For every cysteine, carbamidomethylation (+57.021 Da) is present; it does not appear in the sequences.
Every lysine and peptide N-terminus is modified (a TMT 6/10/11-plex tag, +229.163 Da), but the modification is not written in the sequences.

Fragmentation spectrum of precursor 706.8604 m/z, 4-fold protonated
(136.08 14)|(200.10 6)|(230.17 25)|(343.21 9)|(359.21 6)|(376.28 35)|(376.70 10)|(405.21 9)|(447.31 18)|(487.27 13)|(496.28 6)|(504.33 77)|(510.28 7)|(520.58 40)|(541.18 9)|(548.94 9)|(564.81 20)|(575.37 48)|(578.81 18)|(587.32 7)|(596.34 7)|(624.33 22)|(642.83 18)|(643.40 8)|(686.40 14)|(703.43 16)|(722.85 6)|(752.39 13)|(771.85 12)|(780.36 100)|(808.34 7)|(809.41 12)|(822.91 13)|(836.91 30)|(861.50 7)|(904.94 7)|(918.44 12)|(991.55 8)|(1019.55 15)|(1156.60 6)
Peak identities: y1 +K at 376.28, y2 +A at 447.31, y3 +G at 504.33, y4 +A at 575.37, y5 +Q at 703.43, y7 +SA at 861.50, b1 +E at 359.21, b3 +AG at 487.27, b4 +H at 624.33, b5 +Q at 752.39, b5^2+ at 376.70, b6 +G at 809.41, b6^2+ at 405.21, b8 +PL at 1019.55, b8^2+ at 510.28, b9 +H at 1156.60, b9^2+ at 578.81, b10^2+ +Q at 642.83, b11^2+ +C at 722.85, b12^2+ +D at 780.36, b12^3+ at 520.58, b13^2+ +I at 836.91, b14^2+ +Y at 918.44, y5-NH3 at 686.40, b12-NH3^2+ at 771.85, a4 at 596.34, a8 at 991.55, internal-AQ at 200.10, internal-HQCD at 541.18, immonium Y at 136.08, cleaved tag at 230.17
Sequence: EAGHQGPLHQCDIYQSAQAGAK
Conf.: secure, 99%
Modifications: only the fixed ones
Error: -0.1 ppm
Intensity explained: 88%
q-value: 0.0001
Residues whose order the peaks leave open: A2-G3, P7-L8, S16-A17

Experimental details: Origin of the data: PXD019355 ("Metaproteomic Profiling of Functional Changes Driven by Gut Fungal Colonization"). Organism of origin: Mus musculus. Conditions of this sample: material: jejunal tissue. enzyme=trypsin. Precursors were fragmented using HCD; instrument: Orbitrap Fusion Lumos.